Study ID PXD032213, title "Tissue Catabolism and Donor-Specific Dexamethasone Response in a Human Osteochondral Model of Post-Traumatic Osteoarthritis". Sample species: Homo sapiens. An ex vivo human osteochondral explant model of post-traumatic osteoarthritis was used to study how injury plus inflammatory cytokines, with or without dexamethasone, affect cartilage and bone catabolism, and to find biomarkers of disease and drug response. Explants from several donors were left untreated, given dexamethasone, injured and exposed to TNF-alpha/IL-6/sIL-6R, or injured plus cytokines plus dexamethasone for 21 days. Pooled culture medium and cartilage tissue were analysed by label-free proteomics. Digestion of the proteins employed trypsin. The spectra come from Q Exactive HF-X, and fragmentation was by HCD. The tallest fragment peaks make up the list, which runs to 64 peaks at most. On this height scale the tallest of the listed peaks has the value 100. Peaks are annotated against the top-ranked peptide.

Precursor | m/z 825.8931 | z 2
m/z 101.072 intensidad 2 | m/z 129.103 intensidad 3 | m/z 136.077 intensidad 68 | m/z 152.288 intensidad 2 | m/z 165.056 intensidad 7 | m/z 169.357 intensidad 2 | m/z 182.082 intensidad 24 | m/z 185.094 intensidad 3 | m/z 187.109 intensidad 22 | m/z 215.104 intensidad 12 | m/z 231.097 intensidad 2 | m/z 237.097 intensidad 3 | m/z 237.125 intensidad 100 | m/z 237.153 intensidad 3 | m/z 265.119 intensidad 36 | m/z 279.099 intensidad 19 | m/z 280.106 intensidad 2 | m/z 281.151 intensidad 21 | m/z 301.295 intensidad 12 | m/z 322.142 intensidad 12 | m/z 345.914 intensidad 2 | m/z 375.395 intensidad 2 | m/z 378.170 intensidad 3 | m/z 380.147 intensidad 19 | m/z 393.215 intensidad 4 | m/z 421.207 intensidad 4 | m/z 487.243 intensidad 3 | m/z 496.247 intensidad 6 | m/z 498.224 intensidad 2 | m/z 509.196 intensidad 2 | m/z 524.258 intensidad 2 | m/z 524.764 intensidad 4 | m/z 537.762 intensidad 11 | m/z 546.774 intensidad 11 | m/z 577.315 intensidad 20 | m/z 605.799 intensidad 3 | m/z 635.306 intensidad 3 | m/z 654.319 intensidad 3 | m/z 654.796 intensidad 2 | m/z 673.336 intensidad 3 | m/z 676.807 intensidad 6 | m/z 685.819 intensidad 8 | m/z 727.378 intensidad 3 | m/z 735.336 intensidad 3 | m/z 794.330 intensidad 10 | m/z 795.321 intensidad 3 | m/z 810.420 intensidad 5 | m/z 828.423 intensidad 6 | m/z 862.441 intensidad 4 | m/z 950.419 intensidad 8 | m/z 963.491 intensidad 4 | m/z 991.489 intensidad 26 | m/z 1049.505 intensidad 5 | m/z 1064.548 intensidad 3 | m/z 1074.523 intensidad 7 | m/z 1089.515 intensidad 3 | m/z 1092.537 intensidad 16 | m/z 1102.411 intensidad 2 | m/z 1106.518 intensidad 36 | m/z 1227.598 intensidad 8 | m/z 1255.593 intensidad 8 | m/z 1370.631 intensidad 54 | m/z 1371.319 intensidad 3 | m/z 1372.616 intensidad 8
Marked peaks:
182.08  y1 +Y
281.15  y2 +V
265.12  b2 +TY
322.14  b3 +G
421.21  b4 +V
577.32  b5 +R
862.44  b8 +PST
991.49  b9 +E
496.25  b9++
1092.54  b10 +T
546.77  b10++
1255.59  b11 +Y
1370.63  b12 +D
685.82  b12++
378.17  y3-H2O
487.24  b9-H2O++
1074.52  b10-H2O
537.76  b10-H2O++
676.81  b12-H2O++
237.13  a2
393.22  a4
963.49  a9
1064.55  a10
185.09  internal PS
187.11  internal DV-CO
215.10  internal DV
231.10  internal TE
279.10  internal YD
380.15  internal TYD
136.08  Y immonium
Candidates, best first:
* TYGVRPSTETYDVY [99%]
Formula: C74H107N17O26 | Theoretical neutral mass: 1649.7573 Da | Precursor error: +8.7 ppm | Bonds covered: 10 of 13 | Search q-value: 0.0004 | Protein: Aggrecan core protein (ACAN, P16112) | Location: 557-570 | Species: Homo sapiens | Termini: one end was not made by the enzyme